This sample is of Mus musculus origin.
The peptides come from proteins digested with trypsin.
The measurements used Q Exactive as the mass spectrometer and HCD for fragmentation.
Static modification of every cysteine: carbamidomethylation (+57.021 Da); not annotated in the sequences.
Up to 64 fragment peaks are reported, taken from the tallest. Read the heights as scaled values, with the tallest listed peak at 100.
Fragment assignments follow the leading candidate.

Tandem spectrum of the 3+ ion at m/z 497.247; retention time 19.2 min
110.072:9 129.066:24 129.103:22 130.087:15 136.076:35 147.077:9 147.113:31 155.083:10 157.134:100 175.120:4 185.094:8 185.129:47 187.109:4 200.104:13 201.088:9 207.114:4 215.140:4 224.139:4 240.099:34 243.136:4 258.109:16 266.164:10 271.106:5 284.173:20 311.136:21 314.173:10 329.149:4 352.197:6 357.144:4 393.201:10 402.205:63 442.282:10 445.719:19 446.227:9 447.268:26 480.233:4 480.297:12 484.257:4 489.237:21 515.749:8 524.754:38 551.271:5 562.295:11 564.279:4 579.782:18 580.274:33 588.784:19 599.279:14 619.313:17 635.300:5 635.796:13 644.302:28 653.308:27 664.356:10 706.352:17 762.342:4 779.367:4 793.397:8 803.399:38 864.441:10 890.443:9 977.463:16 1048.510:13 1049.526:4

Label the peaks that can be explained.
129.103: y1-H2O, 130.087: y1-NH3, 147.113: y1, 157.134: a2, 185.094: internal SP, 185.129: b2, 200.104: internal QA, 215.140: internal LE-CO, 224.139: y4++, 240.099: internal EQ-H2O, 243.136: internal LE, 258.109: internal EQ, 311.136: internal EQA-H2O, 314.173: b3, 329.149: internal EQA, 357.144: internal PSGN[Deamidated], 393.201: y8-H2O++, 402.205: y8++, 445.719: y9++, 447.268: y4, 480.233: y10-H2O++, 489.237: y10++, 515.749: y11-H2O++, 524.754: y11++, 562.295: y5, 579.782: y12-H2O++, 580.274: y12-NH3++, 588.784: y12++, 619.313: y6, 644.302: y13-H2O++, 653.308: y13++, 706.352: y7, 803.399: y8, 890.443: y9, 977.463: y10, 1048.510: y11

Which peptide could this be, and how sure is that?
  ALEQASSPSGN[Deamidated]GSRK (confidence 0.99)

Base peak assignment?
For m/z 157.134, the assignment is a2: the first 2 residues (AL), charge 1+, minus CO.

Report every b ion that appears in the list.
b2 and b3.